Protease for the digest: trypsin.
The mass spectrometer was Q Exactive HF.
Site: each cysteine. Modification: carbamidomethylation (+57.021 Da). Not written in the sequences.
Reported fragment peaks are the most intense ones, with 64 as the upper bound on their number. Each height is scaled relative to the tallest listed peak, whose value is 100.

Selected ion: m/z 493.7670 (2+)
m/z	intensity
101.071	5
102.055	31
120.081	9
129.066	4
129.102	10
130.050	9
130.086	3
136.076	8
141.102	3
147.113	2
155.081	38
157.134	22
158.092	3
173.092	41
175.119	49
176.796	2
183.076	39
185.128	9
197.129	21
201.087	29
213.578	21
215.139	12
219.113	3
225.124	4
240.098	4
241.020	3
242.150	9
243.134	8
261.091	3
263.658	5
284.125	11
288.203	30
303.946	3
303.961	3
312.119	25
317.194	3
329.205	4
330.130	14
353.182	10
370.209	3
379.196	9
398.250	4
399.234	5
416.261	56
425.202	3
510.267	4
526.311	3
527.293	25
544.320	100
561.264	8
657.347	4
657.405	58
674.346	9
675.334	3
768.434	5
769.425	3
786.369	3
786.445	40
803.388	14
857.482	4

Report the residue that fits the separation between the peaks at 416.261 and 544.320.
They sit 128.059 apart, and that matches glutamine (Q) (residue mass 128.059).

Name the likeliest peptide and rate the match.
EAELQQLR
Posterior probability: 99%

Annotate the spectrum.
- y1, 175.119
- y2, 288.203
- y3, 416.261
- y4, 544.320
- y5, 657.405
- y5(2+), 329.205
- y6, 786.445
- y7, 857.482
- b2, 201.087
- b3, 330.130
- y1-17, 158.092
- y3-18, 398.250
- y3-17, 399.234
- y4-18, 526.311
- y4-17, 527.293
- y6-18, 768.434
- y6-17, 769.425
- b2-18, 183.076
- b3-18, 312.119
- b4-18, 425.202
- a1, 102.055
- a2, 173.092
- internal-EL-28, 215.139
- internal-EL-18, 225.124
- internal-LQ, 242.150
- internal-EL, 243.134
- internal-LQQ, 370.209
- Imm-Q, 101.071

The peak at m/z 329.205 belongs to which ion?
m/z 329.205 corresponds to y5(2+), i.e. the last 5 residues (LQQLR), charge 2+.

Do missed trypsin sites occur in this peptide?
Missed cleavages: none.